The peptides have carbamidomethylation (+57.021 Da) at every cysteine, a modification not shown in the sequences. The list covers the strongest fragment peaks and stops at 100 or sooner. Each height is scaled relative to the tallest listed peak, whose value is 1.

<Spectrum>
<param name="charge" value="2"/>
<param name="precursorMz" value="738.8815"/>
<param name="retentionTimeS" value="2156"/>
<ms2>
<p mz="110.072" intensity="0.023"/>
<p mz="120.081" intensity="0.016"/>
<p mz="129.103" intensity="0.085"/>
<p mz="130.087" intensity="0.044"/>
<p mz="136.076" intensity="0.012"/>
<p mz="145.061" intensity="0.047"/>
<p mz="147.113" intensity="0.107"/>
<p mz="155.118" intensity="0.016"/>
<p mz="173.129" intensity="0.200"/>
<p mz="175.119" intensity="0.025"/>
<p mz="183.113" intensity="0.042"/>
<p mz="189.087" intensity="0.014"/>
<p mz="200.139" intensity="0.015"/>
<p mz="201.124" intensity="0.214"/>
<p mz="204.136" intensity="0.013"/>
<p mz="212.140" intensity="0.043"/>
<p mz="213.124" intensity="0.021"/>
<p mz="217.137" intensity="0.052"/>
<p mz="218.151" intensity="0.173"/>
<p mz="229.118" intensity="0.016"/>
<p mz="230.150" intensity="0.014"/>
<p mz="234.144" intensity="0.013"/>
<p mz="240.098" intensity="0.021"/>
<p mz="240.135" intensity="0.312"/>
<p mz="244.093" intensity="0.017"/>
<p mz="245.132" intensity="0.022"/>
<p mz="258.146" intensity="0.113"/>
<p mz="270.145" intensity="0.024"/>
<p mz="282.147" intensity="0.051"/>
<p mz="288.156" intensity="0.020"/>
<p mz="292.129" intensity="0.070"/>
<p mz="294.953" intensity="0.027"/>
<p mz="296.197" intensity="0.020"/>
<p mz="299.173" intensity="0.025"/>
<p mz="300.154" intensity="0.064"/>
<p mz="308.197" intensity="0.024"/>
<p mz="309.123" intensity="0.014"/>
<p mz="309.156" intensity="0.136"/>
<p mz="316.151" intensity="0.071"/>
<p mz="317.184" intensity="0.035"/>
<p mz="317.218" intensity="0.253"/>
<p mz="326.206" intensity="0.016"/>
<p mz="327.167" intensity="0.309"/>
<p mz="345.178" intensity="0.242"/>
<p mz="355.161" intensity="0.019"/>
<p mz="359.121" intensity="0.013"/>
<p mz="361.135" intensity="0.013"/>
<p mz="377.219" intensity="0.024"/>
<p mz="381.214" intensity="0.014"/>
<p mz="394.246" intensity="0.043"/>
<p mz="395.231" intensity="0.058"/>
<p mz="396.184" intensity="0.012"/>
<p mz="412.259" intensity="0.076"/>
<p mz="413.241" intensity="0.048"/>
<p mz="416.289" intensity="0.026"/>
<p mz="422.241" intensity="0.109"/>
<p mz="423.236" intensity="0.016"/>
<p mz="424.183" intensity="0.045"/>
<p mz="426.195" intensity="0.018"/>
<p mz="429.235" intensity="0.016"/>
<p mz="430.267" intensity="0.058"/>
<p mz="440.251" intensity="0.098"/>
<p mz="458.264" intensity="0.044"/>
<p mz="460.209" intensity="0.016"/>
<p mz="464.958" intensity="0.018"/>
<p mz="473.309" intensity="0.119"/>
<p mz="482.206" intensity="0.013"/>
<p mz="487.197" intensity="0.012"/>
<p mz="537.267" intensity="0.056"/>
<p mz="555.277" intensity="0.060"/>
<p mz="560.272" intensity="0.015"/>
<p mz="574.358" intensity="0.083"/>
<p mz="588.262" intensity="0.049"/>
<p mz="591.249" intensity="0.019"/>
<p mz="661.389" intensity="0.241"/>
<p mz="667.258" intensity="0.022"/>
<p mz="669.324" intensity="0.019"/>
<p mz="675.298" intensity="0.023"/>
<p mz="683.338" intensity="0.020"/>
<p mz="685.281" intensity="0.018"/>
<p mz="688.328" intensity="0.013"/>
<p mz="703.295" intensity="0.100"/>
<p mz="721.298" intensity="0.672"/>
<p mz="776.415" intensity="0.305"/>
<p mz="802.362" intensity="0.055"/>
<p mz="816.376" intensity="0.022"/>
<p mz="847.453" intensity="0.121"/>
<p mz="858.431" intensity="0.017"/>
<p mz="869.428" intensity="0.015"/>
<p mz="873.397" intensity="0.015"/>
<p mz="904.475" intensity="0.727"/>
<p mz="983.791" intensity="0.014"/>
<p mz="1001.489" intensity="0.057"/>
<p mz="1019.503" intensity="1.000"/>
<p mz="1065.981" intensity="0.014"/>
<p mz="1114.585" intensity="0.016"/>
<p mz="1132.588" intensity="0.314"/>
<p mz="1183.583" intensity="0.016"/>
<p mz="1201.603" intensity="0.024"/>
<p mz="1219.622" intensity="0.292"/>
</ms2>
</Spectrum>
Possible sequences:
1. GSLSLDGADSTGVVAK [0.99]
Molecular formula: C61H105N17O25
Precursor error: +1.1 ppm
Backbone bonds with an ion: 14 of 15
Protein match: Transcription intermediary factor 1-beta (TRIM28, Q13263)
Stretches of unproven order: G1-S2
Interpreted peaks: 147.113: y1 +K, 218.151: y2 +A, 317.218: y3 +V, 416.289: y4 +V, 473.309: y5 +G, 574.358: y6 +T, 661.389: y7 +S, 776.415: y8 +D, 847.453: y9 +A, 904.475: y10 +G, 1019.503: y11 +D, 1132.588: y12 +L, 1219.622: y13 +S, 145.061: b2 +GS, 258.146: b3 +L, 345.178: b4 +S, 458.264: b5 +L, 816.376: b9, 129.103: y1-H2O, 130.087: y1-NH3, 200.139: y2-H2O, 201.124: y2-NH3, 1001.489: y11-H2O, 1114.585: y12-H2O, 1201.603: y13-H2O, 240.135: b3-H2O, 327.167: b4-H2O, 440.251: b5-H2O, 555.277: b6-H2O, 683.338: b8-H2O, 230.150: a3, 317.184: a4, 430.267: a5, 189.087: internal-ST, 229.118: internal-LD, 244.093: internal-DGA, 270.145: internal-SLS-H2O, 288.156: internal-SLS, 316.151: internal-SLD, 359.121: internal-DGAD, 361.135: internal-DSTG, 429.235: internal-LSLD

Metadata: Species sampled: Homo sapiens. Peptides were fragmented with HCD.